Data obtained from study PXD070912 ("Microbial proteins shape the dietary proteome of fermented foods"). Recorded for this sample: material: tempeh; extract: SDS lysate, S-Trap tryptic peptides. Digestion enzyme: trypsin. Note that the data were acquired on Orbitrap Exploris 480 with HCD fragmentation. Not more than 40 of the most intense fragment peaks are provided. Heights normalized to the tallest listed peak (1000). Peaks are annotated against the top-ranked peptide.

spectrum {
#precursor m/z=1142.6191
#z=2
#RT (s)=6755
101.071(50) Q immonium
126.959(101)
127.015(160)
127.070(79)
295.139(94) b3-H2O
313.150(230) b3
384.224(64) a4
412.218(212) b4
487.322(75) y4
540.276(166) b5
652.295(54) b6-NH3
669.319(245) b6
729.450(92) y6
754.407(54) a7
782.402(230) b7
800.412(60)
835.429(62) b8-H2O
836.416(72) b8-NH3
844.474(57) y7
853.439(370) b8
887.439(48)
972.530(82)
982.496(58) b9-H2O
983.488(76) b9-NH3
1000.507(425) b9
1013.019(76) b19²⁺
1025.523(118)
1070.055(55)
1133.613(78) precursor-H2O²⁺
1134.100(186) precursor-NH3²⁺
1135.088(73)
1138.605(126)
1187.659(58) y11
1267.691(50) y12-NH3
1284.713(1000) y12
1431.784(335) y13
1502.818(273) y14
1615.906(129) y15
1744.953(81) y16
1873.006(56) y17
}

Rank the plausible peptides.
PSQVQELAFPGSAKDIENLIK
Match confidence: almost certain, 99%

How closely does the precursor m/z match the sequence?
Compared with the calculated m/z (1142.6128), the error amounts to +5.5 ppm.

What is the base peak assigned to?
That's y12 at m/z 1284.713, in other words the last 12 residues (PGSAKDIENLIK), charge 1+.

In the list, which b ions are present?
b3, b4, b5, b6, b7, b8, b9 and b19.